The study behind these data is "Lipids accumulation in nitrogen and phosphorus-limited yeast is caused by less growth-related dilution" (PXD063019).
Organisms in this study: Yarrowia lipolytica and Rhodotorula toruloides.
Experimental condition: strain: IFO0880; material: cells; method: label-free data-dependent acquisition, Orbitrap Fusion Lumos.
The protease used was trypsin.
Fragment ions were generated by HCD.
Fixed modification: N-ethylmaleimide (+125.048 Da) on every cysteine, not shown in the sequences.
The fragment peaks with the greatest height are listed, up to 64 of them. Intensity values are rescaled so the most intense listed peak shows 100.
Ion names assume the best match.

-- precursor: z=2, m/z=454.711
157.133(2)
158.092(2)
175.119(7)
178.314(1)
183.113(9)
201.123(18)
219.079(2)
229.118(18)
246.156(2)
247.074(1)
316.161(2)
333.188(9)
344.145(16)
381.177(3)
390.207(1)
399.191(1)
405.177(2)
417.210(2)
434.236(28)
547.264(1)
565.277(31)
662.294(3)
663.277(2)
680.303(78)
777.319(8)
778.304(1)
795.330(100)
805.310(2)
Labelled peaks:
y1	175.119
y2	246.156
y3	333.188
y4	434.236
y5	565.277
y6	680.303
y7	795.330
b2	229.118
b3	344.145
y1-NH3	158.092
y3-NH3	316.161
y4-NH3	417.210
y5-H2O	547.264
y6-H2O	662.294
y7-H2O	777.319
y7-NH3	778.304
a2	201.123
int DM-CO	219.079
int DM	247.074
Candidates, best first:
- IDDMTSAR 99%
Modified residues: none; Monoisotopic mass: 907.4069 Da; Neutral mass: 907.407 Da; Stretches of unproven order: none